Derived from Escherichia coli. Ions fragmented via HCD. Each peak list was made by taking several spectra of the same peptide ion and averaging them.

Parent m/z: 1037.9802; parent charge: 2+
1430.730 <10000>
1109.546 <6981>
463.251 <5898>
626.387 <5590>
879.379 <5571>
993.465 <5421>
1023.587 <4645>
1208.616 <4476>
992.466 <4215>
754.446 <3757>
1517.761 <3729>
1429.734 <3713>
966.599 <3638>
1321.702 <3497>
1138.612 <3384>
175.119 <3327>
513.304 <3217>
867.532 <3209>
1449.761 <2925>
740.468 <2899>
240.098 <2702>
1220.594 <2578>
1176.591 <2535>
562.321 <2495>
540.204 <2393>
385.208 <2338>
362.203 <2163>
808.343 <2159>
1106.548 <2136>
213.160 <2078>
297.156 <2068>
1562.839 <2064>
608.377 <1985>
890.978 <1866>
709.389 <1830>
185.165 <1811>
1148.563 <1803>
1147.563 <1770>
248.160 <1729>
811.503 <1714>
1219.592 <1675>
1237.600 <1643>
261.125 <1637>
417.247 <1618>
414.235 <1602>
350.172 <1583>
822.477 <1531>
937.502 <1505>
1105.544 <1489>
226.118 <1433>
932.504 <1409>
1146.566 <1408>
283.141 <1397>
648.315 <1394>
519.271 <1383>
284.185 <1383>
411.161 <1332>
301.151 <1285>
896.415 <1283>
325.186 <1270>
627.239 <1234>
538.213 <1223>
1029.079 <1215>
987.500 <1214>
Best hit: EQGNESPLN(deam)IIAC(cam)ENMVR
Probability: 99%
Modifications: deamidation on N9 and carbamidomethylation on C13
Elemental formula: C84H139N25O32S2
Intensity explained: 26%
Protein: Mannitol-1-phosphate 5-dehydrogenase (mtlD, P09424)
Residues: 108-125
Order not shown by the fragments: E1-E5, P7-L8, N15-V17
Fragment ions: y1 175.119, b2-18 240.098, b4-18 411.161, y4 519.271, b5-18 540.204, b6-18 627.239, y5 648.315, y6 808.343, y7 879.379, y8 992.466, y9 1105.544, y10 1220.594, y12 1430.730, y13 1517.761